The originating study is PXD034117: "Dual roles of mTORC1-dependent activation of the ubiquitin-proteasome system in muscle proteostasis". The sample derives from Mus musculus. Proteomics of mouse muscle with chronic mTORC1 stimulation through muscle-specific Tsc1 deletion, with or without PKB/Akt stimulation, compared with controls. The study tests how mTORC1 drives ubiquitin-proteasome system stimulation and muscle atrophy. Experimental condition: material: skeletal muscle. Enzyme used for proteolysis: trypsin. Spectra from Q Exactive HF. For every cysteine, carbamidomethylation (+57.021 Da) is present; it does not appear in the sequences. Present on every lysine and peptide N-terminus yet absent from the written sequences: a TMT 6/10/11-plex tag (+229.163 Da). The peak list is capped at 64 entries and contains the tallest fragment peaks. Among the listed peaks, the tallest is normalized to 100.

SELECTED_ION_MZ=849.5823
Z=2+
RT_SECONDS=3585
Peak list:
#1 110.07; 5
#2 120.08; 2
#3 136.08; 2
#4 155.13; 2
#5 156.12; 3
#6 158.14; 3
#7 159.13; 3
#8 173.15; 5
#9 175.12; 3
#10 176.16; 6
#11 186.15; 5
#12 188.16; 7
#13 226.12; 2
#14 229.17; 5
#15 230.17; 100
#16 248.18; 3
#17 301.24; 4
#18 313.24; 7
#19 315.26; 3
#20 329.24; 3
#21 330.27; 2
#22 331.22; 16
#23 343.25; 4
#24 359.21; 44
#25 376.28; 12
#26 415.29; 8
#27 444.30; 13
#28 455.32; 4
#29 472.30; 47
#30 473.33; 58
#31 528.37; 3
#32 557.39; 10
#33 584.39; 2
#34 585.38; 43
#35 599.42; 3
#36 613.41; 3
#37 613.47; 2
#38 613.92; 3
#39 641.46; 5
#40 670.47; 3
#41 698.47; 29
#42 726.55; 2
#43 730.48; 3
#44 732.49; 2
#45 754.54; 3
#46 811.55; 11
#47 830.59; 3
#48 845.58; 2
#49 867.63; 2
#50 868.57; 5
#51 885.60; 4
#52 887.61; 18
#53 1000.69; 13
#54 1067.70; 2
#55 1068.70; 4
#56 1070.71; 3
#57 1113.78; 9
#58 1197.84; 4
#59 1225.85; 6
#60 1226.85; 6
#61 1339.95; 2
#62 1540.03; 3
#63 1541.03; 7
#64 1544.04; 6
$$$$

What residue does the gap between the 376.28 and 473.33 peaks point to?
The match is proline (P): gap 97.05, residue mass 97.05.

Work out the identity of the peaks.
y1	376.28
y2	473.33
y3	830.59
y4	887.61
y4(2+)	444.30
y5	1000.69
y6	1113.78
y6(2+)	557.39
y7	1226.85
y8	1339.95
y8(2+)	670.47
b1	359.21
b2	472.30
b3	585.38
b4	698.47
b5	811.55
b6	868.57
b7(2+)	613.41
y2-H2O	455.32
a1	331.22
int GK	415.29
int LGK	528.37
int LLGK	641.46
whole tag	230.17

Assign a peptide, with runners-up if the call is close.
ELILLGKPK (0.99)

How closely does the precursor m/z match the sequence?
The error is +4.5 ppm, given a calculated m/z of 849.5785.

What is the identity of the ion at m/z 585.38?
The ion b3 accounts for m/z 585.38: the first 3 residues (ELI), charge 1+.